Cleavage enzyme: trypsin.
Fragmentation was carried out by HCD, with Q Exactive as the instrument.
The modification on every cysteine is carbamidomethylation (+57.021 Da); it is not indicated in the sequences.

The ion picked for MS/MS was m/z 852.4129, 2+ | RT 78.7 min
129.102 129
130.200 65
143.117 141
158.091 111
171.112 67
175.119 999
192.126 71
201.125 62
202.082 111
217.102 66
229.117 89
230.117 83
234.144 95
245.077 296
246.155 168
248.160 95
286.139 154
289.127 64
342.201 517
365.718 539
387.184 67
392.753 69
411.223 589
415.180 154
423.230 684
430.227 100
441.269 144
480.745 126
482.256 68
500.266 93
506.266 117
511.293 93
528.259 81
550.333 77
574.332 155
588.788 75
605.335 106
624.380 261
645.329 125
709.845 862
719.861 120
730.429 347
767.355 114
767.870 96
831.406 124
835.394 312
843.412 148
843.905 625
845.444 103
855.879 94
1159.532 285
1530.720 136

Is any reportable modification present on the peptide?
None.

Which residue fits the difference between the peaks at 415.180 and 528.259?
A difference of 113.079 is observed; it matches leucine or isoleucine (L/I), residue mass 113.084.

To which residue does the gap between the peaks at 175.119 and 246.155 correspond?
The step is 71.036; alanine (A) has residue mass 71.037 and matches it.

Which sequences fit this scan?
1. GLDELSEDDRQTVAR	high, 99%

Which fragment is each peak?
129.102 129 ?
130.200 65 ?
143.117 141 a2
158.091 111 y1-NH3
171.112 67 b2
175.119 999 y1
192.126 71 ?
201.125 62 int(LS)
202.082 111 ?
217.102 66 ?
229.117 89 int(LD)
230.117 83 ?
234.144 95 ?
245.077 296 int(DE)
246.155 168 y2
248.160 95 ?
286.139 154 b3
289.127 64 ?
342.201 517 ?
365.718 539 ?
387.184 67 a4
392.753 69 ?
411.223 589 ?
415.180 154 b4
423.230 684 y7++
430.227 100 ?
441.269 144 ?
480.745 126 y8++
482.256 68 ?
500.266 93 a5
506.266 117 ?
511.293 93 ?
528.259 81 b5
550.333 77 ?
574.332 155 y5
588.788 75 y10++
605.335 106 ?
624.380 261 ?
645.329 125 y11++
709.845 862 y12++
719.861 120 ?
730.429 347 y6
767.355 114 y13++
767.870 96 ?
831.406 124 ?
835.394 312 ?
843.412 148 precursor-H2O++
843.905 625 precursor-NH3++
845.444 103 y7
855.879 94 ?
1159.532 285 y10-NH3
1530.720 136 ?

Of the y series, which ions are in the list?
y1, y2, y5, y6, y7, y8, y10, y11, y12 and y13.

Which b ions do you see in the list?
b2, b3, b4 and b5.